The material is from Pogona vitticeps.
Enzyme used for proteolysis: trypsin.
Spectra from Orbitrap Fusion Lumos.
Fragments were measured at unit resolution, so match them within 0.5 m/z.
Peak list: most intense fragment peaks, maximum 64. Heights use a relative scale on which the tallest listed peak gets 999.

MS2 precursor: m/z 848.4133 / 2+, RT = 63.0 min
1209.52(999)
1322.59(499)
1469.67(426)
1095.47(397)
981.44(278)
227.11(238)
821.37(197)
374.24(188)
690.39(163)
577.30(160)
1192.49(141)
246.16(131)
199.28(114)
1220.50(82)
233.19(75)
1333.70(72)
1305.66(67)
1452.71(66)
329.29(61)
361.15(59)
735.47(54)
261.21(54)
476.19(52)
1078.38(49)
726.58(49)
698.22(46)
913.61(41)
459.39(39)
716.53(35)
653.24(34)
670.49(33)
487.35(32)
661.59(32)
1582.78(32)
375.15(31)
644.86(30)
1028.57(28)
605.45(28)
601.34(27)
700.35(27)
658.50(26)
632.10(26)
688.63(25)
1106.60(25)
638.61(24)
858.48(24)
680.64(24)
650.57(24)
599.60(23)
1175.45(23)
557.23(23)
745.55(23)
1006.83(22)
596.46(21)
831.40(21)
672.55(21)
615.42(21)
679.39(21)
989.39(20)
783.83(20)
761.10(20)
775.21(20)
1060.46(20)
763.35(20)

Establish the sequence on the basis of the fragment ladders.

Neutral precursor mass: 1694.812 Da, from m/z 848.4133 at charge 2+.

The y ladder begins at 19.018 (water plus a proton) and is read from the C-terminus:
y2 246.16: +227.14 = a gap that may be A + R, or K/Q + V, or L/I + N (this step gives no order)
y3 361.15: +114.99 = D
y4 476.19: +115.04 = D
y5 577.30: +101.11 = T
y6 690.39: +113.09 = L/I
y7 821.37: +130.98 = M
y8 981.44: +160.07 = C(+57.02)
y9 1095.47: +114.03 = N
y10 1209.52: +114.05 = N
y11 1322.59: +113.07 = L/I
y12 1469.67: +147.08 = F
y13 1582.78: +113.11 = L/I
Beyond the last y ion, up to the whole peptide (MH+): 113.04 = L/I

The b series is read from the N-terminus and starts from a proton (1.007):
b2 227.11: +226.10 = a gap that may be E + P, or L/I + L/I (this step gives no order)
b3 374.24: +147.13 = F
b4 487.35: +113.11 = L/I
b5 601.34: +113.99 = N
b? 1220.50: +619.16 = a gap (residues unknown)

Result: LLFLNNC(+57.02)MLTDD{227.14}, incomplete where a mass is shown. L is written for L/I.

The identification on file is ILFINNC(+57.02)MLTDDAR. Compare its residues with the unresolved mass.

- AR: calculated 227.138, observed 227.14
Whole peptide: calculated 1694.812 Da, measured 1694.812.

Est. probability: 99%
Identified fragments: 246.16 (y2+), 361.15 (y3+), 476.19 (y4+), 577.30 (y5+), 690.39 (y6+), 821.37 (y7+), 981.44 (y8+), 1095.47 (y9+), 1209.52 (y10+), 605.45 (y10++), 1322.59 (y11+), 1469.67 (y12+), 735.47 (y12++), 1582.78 (y13+), 227.11 (b2+), 374.24 (b3+), 487.35 (b4+), 601.34 (b5+), 1220.50 (b10+), 1078.38 (y9-NH3+), 1192.49 (y10-NH3+), 1452.71 (y12-NH3+), 858.48 (b7-NH3+), 989.39 (b8-NH3+), 199.28 (a2+), 459.39 (a4+), 375.15 (b3+ isotope)